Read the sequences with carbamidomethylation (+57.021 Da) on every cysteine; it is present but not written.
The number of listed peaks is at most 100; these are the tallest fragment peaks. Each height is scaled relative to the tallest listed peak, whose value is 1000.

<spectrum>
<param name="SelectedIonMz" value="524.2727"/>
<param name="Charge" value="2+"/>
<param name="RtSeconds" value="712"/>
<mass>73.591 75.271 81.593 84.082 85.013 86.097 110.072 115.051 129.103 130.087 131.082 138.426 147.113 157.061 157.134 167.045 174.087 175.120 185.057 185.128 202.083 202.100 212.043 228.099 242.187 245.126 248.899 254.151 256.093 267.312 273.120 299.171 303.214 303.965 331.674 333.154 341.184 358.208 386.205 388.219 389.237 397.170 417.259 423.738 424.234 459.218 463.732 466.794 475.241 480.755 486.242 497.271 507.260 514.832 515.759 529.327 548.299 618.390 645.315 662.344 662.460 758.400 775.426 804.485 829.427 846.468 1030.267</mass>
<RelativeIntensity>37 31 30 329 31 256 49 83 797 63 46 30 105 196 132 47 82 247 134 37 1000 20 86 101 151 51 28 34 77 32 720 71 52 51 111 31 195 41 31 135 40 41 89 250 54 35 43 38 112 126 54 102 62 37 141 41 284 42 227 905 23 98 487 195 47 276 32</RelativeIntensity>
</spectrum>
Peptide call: SNALNMNKR, 99%
Explained intensity: 66% | From protein: Nebulin (Neb, A0A571BF58) | Taxon: Mus musculus | Observed mass: 1046.531 Da
Fragment ions: 84.082: imm(K-NH3), 86.097: imm(L/I), 157.134: int AL-CO, 174.087: a2, 175.120: y1, 185.057: b2-NH3, 185.128: int AL, 202.083: b2, 245.126: a3, 256.093: b3-NH3, 273.120: b3, 299.171: int NAL, 303.214: y2, 331.674: y5²⁺, 358.208: a4, 386.205: b4, 388.219: y6²⁺, 417.259: y3, 423.738: y7²⁺, 480.755: y8²⁺, 515.759: parent-NH3²⁺, 548.299: y4, 645.315: y5-NH3, 662.344: y5, 758.400: y6-NH3, 775.426: y6, 846.468: y7

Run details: Species of origin: Mus musculus. The enzyme used for digestion was trypsin. MS2 spectra: HCD, acquired on Q Exactive HF.